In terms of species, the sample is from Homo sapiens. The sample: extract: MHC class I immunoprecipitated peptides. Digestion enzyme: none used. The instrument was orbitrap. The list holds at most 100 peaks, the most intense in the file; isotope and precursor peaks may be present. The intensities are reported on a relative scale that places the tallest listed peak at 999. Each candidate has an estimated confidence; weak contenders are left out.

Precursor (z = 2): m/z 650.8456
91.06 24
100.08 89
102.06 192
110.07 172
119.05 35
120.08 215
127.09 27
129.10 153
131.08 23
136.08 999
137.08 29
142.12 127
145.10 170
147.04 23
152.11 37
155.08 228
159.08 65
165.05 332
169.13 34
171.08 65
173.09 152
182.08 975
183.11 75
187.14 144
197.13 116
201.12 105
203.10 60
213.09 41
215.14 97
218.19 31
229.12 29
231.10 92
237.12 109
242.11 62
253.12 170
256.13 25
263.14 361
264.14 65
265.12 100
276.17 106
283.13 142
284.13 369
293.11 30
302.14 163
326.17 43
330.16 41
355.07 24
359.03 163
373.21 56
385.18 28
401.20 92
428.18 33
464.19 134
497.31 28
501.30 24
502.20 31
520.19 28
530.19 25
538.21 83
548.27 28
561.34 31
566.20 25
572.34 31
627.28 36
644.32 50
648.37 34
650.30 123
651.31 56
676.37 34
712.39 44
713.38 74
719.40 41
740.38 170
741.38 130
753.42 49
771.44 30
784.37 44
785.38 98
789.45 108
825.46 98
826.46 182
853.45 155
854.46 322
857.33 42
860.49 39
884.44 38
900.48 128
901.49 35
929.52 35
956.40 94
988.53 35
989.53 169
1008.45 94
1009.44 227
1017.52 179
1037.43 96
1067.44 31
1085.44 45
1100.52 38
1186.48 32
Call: ATEVFKIATSAY
Certainty: high
Modifications: none | Formula: C60H93N13O19 | Theoretical neutral mass: 1299.6711 Da | Precursor mass error: +4.3 ppm | Intensity explained: 40% | Bond coverage: 9 of 11 | Protein: NEDD8-activating enzyme E1 catalytic subunit (UBA3, Q8TBC4) | Location: 325-336 | Stretches of unproven order: A1-T2, T9-S10
Interpreted peaks: 102.06 immonium E, 120.08 immonium F, 136.08 immonium Y, 137.08 immonium Y isotope, 145.10 a2, 155.08 b2-H2O, 173.09 b2, 182.08 y1, 253.12 y2, 284.13 b3-H2O, 302.14 b3, 330.16 TEV internal, 373.21 a4, 401.20 b4, 548.27 b5, 648.37 a6, 676.37 b6, 753.42 y7, 771.44 b7-H2O, 789.45 b7, 860.49 b8, 900.48 y8